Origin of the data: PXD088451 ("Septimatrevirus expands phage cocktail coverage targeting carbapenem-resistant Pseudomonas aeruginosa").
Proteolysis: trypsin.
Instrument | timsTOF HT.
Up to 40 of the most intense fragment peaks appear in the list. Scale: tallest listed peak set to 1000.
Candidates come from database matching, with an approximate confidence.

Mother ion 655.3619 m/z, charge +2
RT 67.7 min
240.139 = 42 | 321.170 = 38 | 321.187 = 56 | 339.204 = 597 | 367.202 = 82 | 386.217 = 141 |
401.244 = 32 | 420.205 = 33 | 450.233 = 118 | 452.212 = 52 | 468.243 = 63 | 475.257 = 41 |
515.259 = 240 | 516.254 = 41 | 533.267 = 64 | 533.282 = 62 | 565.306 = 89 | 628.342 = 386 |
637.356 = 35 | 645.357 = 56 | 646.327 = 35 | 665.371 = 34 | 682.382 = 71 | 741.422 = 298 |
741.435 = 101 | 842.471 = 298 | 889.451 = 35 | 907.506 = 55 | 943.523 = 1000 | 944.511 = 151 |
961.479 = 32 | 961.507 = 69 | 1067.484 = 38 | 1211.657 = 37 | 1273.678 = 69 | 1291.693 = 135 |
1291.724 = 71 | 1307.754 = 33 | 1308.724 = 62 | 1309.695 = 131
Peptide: VN(-nh3)GITTLIENPR (likely, 70%); alternatively other (long shot, 30%)
Neutral mass: 1308.709 Da
Ion assignments:
240.139 = 42 ? | 321.170 = 38 ? | 321.187 = 56 ? | 339.204 = 597 a4 | 367.202 = 82 b4 | 386.217 = 141 y3 |
401.244 = 32 ? | 420.205 = 33 ? | 450.233 = 118 b5-H2O | 452.212 = 52 ? | 468.243 = 63 b5 | 475.257 = 41 ? |
515.259 = 240 y4 | 516.254 = 41 ? | 533.267 = 64 ? | 533.282 = 62 ? | 565.306 = 89 ? | 628.342 = 386 y5 |
637.356 = 35 ? | 645.357 = 56 ? | 646.327 = 35 ? | 665.371 = 34 ? | 682.382 = 71 b7 | 741.422 = 298 y6 |
741.435 = 101 ? | 842.471 = 298 y7 | 889.451 = 35 ? | 907.506 = 55 ? | 943.523 = 1000 y8 | 944.511 = 151 ? |
961.479 = 32 ? | 961.507 = 69 ? | 1067.484 = 38 ? | 1211.657 = 37 ? | 1273.678 = 69 ? | 1291.693 = 135 ? |
1291.724 = 71 ? | 1307.754 = 33 ? | 1308.724 = 62 ? | 1309.695 = 131 ?